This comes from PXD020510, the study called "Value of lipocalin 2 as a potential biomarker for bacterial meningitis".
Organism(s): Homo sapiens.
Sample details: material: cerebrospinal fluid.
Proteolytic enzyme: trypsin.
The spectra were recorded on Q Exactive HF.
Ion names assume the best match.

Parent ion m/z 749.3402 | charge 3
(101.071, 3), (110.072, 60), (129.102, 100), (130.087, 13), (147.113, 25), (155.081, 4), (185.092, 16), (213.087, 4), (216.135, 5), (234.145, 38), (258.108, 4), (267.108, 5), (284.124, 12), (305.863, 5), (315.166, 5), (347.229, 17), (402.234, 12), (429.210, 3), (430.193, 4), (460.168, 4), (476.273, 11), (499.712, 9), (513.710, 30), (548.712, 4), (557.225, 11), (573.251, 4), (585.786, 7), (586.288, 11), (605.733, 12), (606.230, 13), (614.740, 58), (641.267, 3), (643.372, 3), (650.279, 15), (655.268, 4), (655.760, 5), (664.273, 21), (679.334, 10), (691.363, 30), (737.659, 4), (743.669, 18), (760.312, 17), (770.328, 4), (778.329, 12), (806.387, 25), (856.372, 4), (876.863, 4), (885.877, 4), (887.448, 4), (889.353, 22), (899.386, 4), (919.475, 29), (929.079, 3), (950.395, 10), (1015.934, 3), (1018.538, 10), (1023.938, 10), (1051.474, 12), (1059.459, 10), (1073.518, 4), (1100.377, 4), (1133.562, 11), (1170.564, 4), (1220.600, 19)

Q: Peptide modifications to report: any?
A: Yes, it has deamidation on N3.

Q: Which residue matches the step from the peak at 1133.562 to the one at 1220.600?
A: Peak-to-peak difference 87.038; matches serine (S), residue mass 87.032.

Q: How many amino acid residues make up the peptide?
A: 20 residues.

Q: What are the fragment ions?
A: 101.071 = imm(Q), 110.072 = imm(H), 129.102 = y1-H2O, 130.087 = y1-NH3, 147.113 = y1, 216.135 = y2-H2O, 234.145 = y2, 258.108 = QE internal, 267.108 = EH internal, 315.166 = b3, 347.229 = y3, 430.193 = b4, 460.168 = ESNE internal, 476.273 = y4, 513.710 = b9^2, 548.712 = b10-NH3^2, 557.225 = b10^2, 605.733 = b11-H2O^2, 606.230 = b11-NH3^2, 614.740 = b11^2, 655.268 = b12-H2O^2, 655.760 = b12-NH3^2, 664.273 = b12^2, 679.334 = y12^2, 691.363 = y6, 743.669 = precursor-NH3^3, 760.312 = b7, 778.329 = b14^2, 806.387 = y7, 876.863 = b16-H2O^2, 885.877 = b16^2, 889.353 = b8, 919.475 = y8, 950.395 = b17^2, 1018.538 = y9, 1023.938 = y18^2, 1059.459 = y19^2, 1133.562 = y10, 1220.600 = y11

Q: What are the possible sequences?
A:
* KAN[+0.9840]DESNEHSDVIDSQELSK | 0.85
* KANDESN[+0.9840]EHSDVIDSQELSK | 0.15
These differ only in where the modification sits.

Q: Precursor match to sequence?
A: Theory gives m/z 749.3400; the error is then +0.2 ppm.

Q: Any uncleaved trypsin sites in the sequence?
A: Yes, 1: after K1.